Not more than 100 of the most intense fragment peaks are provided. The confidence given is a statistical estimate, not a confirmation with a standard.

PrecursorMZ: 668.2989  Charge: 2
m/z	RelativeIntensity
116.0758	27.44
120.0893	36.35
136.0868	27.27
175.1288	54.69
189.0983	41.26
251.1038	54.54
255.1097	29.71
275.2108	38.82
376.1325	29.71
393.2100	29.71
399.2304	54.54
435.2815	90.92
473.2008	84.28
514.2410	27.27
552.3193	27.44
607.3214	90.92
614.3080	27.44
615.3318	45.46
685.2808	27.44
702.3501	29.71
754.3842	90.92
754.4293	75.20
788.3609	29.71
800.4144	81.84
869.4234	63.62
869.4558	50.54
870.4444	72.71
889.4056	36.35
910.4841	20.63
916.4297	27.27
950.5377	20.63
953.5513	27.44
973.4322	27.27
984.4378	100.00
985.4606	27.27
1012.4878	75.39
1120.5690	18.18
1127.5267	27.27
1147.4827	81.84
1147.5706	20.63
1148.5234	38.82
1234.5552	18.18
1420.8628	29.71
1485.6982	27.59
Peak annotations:
435.2815,y3
607.3214,y5
754.3842,y6
869.4234,y7
984.4378,y8
1147.4827,y9
1234.5552,y10
Match: TSYDDFGDIFR
Est. probability: 0.99
Molecular formula: C60H82N14O21 | Share of listed intensity explained: 27% | Backbone bonds with an ion: 7 of 10

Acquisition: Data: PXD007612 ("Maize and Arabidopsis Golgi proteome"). Species in the dataset: Arabidopsis thaliana and Zea mays. The study compares the proteomes of ER and Golgi membranes isolated by flotation centrifugation from etiolated maize coleoptiles and young Arabidopsis leaves, focusing on cell wall synthesis enzymes. Maize Golgi membranes were further separated by free-flow electrophoresis into fractions to examine how the proteins are distributed across them. For digestion, trypsin was used. The peptides were measured on TripleTOF 5600.